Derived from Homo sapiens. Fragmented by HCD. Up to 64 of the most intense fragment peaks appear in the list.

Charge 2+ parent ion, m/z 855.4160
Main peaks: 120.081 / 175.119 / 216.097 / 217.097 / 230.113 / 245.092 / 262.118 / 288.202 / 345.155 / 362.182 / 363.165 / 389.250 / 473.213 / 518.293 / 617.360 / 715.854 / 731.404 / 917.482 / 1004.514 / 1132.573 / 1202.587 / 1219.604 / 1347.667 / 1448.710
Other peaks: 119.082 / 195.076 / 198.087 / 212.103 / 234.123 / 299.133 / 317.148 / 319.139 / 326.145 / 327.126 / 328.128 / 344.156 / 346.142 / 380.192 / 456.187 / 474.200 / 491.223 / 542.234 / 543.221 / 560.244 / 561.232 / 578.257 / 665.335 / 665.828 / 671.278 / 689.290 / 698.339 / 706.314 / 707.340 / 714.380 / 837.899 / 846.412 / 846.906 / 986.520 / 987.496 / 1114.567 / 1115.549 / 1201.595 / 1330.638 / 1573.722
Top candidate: FNTQSQSWNVETLR (confidence 0.99)
Molecular formula: C74H112N22O25; Precursor mass error: +0.3 ppm; Matched intensity: 89%; Cleavages seen: 12 of 13; Protein match: Sedoheptulokinase (SHPK, Q9UHJ6); Residues: 205-218; Organism: Homo sapiens; Neutral mass: 1708.817 Da; Stretches of unproven order: F1-N2
Peak labels:
- 120.081: immonium F
- 175.119: y1
- 198.087: int NT-H2O
- 212.103: int TQ-H2O
- 216.097: int NT
- 230.113: int TQ
- 234.123: a2
- 245.092: b2-NH3
- 262.118: b2
- 288.202: y2
- 326.145: int NTQ-H2O
- 344.156: int NTQ
- 345.155: b3-H2O
- 346.142: b3-NH3
- 363.165: b3
- 389.250: y3
- 473.213: b4-H2O
- 474.200: b4-NH3
- 491.223: b4
- 518.293: y4
- 560.244: b5-H2O
- 561.232: b5-NH3
- 578.257: b5
- 617.360: y5
- 665.335: y11-H2O^2
- 665.828: y11-NH3^2
- 689.290: b6-NH3
- 706.314: b6
- 714.380: y6-NH3
- 715.854: y12-H2O^2
- 731.404: y6
- 846.412: prec-H2O^2
- 846.906: prec-NH3^2
- 917.482: y7
- 987.496: y8-NH3
- 1004.514: y8
- 1114.567: y9-H2O
- 1115.549: y9-NH3
- 1132.573: y9
- 1201.595: y10-H2O
- 1202.587: y10-NH3
- 1219.604: y10
- 1330.638: y11-NH3
- 1347.667: y11
- 1448.710: y12